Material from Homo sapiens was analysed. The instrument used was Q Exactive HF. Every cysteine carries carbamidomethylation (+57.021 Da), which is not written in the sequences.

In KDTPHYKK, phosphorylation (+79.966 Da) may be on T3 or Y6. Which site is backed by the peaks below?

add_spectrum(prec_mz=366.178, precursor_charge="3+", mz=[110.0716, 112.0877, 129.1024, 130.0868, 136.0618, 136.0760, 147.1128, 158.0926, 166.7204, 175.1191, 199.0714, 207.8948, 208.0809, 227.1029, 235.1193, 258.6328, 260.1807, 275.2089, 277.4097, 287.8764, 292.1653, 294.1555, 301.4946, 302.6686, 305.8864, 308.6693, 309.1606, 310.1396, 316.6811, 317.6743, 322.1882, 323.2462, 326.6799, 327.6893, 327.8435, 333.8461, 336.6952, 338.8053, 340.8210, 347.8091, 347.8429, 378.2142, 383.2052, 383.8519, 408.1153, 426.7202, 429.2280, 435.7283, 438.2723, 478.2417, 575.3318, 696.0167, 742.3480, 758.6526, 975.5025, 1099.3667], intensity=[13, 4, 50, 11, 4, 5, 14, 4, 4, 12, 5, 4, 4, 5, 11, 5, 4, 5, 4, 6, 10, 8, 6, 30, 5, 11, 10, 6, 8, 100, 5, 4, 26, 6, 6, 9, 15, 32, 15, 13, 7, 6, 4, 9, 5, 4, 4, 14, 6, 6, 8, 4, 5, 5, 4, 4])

The ion evidence from y5^2 at 336.6952, y3 at 438.2723 and y4 at 575.3318 matches a modified T3 and not a modification on Y6. KDT[Phospho]PHYKK, with T3 as the site.

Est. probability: 99%
Fragment ions: 110.07: H immonium; 129.10: y1-18; 130.09: y1-17; 136.08: Y immonium; 147.11: y1; 227.10: b2-17; 275.21: y2; 336.70: y5^2; 378.21: y6-98^2; 408.12: b3-17; 426.72: b7-98^2; 435.73: y7-98^2; 438.27: y3; 575.33: y4